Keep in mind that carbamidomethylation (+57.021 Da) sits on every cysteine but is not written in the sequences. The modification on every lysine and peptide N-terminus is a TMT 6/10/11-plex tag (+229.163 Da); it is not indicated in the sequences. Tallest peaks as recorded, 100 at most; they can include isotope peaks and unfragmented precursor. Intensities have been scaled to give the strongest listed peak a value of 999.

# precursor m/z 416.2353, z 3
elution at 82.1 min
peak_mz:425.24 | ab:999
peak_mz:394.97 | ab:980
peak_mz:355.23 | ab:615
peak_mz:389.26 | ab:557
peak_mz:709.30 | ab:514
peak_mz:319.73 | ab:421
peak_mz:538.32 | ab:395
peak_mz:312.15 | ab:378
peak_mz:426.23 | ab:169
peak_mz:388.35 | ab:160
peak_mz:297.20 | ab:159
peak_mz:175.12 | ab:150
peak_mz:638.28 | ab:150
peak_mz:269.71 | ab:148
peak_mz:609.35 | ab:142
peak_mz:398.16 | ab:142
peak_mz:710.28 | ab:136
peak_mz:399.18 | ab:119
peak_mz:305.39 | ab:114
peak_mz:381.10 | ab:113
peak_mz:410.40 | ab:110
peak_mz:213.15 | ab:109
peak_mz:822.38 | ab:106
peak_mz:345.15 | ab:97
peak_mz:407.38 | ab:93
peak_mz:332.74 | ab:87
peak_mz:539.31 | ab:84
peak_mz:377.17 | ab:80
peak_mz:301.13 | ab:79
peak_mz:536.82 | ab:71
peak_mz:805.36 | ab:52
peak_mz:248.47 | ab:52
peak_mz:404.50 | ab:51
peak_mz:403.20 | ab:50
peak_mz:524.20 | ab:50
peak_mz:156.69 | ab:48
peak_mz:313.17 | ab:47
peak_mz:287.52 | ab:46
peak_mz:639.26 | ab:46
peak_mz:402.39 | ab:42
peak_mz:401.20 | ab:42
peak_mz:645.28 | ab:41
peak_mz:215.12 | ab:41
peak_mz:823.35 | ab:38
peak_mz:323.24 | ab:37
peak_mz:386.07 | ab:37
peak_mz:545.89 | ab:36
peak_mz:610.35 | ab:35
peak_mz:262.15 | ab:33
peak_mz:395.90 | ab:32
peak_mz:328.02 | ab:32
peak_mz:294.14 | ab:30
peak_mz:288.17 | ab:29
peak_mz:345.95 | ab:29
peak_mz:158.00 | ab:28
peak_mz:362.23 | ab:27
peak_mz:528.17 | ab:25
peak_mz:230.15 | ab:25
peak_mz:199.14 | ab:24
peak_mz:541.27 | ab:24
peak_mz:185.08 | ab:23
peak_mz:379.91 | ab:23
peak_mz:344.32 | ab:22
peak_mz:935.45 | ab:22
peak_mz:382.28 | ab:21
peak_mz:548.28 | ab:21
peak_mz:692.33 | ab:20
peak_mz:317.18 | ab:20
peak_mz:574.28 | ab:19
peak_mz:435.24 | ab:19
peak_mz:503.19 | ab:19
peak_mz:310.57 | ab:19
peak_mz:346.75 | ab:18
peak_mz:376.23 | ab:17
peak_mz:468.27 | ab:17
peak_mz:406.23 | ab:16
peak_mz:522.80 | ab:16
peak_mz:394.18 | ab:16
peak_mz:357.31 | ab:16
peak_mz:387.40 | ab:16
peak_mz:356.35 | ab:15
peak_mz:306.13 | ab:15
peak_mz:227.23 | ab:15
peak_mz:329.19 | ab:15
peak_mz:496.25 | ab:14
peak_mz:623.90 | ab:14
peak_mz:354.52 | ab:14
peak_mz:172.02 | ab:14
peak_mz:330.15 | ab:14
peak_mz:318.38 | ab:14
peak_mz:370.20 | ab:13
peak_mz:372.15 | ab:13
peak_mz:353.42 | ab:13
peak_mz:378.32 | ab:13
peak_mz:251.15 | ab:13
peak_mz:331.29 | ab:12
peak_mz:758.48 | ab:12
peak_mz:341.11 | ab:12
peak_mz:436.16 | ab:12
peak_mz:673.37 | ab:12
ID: M(ox)FNALIHR, probability 0.99
Modifications: oxidation on M1
Chemical formula: C53[13C]4H92N15[15N]O13S
Calculated monoisotopic mass: 1245.6855 Da
Cleavages seen: 7 of 7
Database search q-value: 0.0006
Protein match: Microtubule-actin cross-linking factor 1, isoforms 1/2/3/4 (Macf1, Q9QXZ0)
Protein's organism: Mus musculus
Measured neutral mass: 1245.684 Da
Ions assigned: 425.24 y3, 355.23 b4^2, 709.30 b4, 319.73 b3^2, 538.32 y4, 312.15 y2, 426.23 y3 isotope, 175.12 y1, 638.28 b3, 269.71 y4^2, 609.35 y5, 710.28 b4 isotope, 305.39 y5^2, 410.40 parent-H2O^3, 213.15 y3^2, 822.38 b5, 539.31 y4 isotope, 377.17 b1, 536.82 b7^2, 805.36 b5-NH3, 524.20 b2, 639.26 b3 isotope, 823.35 b5 isotope, 294.14 y2-H2O, 362.23 y6^2, 935.45 b6, 692.33 b4-NH3, 378.32 b1 isotope

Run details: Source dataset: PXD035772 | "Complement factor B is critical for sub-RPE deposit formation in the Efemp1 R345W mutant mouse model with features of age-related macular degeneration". Sample: Mus musculus. Proteins were cut into peptides with trypsin. Mass spectrometer Orbitrap Fusion Lumos, fragmentation CID. Expect fragment mass errors of up to 0.5 m/z.